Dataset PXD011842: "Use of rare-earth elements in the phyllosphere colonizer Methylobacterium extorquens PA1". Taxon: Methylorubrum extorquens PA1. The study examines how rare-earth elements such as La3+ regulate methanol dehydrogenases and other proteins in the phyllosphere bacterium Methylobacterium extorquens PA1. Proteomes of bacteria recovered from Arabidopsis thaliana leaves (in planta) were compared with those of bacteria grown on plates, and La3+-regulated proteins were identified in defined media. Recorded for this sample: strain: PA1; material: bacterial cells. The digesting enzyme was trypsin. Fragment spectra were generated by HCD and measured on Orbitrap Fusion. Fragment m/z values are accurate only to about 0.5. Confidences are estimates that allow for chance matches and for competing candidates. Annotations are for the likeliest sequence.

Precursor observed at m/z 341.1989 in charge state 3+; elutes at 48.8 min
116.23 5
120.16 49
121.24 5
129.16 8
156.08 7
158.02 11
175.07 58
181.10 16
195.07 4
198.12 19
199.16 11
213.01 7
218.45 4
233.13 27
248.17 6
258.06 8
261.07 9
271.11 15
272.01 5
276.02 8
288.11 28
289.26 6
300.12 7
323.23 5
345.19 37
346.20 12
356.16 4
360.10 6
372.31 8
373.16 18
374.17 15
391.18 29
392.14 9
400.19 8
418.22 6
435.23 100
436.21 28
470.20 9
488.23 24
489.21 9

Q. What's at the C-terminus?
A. Arginine, R.

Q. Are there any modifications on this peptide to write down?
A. No, none to report.

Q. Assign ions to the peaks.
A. y1 +R = 175.07; y2 +L = 288.11; y3 +F = 435.23; b3 +KFD = 391.18; b4 +P = 488.23; y1-17 = 158.02; y2-17 = 271.11; y3-17 = 418.22; b3-18 = 373.16; b4-18 = 470.20; a2 = 248.17; F immonium = 120.16; b3 isotope = 392.14; y3 isotope = 436.21; b4 isotope = 489.21

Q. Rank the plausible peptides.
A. KFDPVFLR
Confidence in the match: almost certain

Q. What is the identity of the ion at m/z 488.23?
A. The ion observed at m/z 488.23 is b4. It represents the first 4 residues (KFDP), charge 1+.